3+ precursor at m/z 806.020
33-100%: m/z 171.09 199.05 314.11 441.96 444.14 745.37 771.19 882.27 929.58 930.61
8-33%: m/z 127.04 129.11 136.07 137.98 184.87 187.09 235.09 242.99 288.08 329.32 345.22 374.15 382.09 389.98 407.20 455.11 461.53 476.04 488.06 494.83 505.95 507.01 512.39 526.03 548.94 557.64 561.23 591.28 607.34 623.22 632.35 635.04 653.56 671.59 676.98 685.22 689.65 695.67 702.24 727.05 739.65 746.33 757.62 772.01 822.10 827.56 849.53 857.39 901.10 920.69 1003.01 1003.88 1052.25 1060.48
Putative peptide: VVDFGSATYDDEHHSTLVS[Phospho]TR (prob. 0.55) / VVDFGSATYDDEHHSTLVST[Phospho]R (prob. 0.35)
The fragments leave the site open.
Fragment annotation for the leading candidate: [(136.07, "immonium Y"), (171.09, "a2"), (199.05, "b2"), (314.11, "b3"), (345.22, "y3-H3PO4"), (441.96, "y8-H3PO4^2"), (444.14, "y4-H3PO4"), (632.35, "y11-H3PO4^2"), (745.37, "y7-H3PO4"), (746.33, "y7-H3PO4 M+1"), (822.10, "y14-H3PO4^2 or b15-H2O^2"), (901.10, "y16-H3PO4^2"), (1003.01, "y18-H3PO4^2"), (1052.25, "y18^2"), (1060.48, "y19-H3PO4^2")]

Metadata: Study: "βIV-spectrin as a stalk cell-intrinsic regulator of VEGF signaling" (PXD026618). Sampled organism(s): Mus musculus. Sample details: material: endothelial cells; extract: phosphopeptide enrichment, Fe-NTA. Mass spectrometer: Orbitrap Fusion Lumos. Expect fragment mass errors of up to 0.5 m/z.